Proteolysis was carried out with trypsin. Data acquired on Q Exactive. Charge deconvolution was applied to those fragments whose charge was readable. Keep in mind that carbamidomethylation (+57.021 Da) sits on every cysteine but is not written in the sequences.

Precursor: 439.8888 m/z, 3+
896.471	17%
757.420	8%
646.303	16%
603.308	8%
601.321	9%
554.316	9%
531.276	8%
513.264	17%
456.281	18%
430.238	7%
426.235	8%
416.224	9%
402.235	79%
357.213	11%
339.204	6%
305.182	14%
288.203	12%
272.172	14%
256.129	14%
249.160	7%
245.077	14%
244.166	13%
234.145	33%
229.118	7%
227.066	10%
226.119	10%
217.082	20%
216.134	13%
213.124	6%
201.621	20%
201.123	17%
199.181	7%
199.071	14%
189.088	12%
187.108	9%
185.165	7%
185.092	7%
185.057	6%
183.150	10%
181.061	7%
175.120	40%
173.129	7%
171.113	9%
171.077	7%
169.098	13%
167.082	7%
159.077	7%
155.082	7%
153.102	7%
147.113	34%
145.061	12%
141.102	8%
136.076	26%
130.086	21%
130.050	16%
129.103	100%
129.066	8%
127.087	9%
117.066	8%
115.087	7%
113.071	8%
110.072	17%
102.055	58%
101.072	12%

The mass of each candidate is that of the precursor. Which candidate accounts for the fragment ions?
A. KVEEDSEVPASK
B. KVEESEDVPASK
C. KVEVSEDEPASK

C
Per candidate, the matched b and y ions number 6 for A, 6 for B and 9 for C.

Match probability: 99%
Peak identities: 102.055 [immonium E], 129.103 [y1-18], 130.086 [y1-17], 147.113 [y1], 201.621 [y4^2], 216.134 [y2-18], 234.145 [y2], 256.129 [int. PAS], 305.182 [y3], 339.204 [b3-18], 357.213 [b3], 402.235 [y4], 456.281 [b4], 513.264 [y5-18], 531.276 [y5], 646.303 [y6]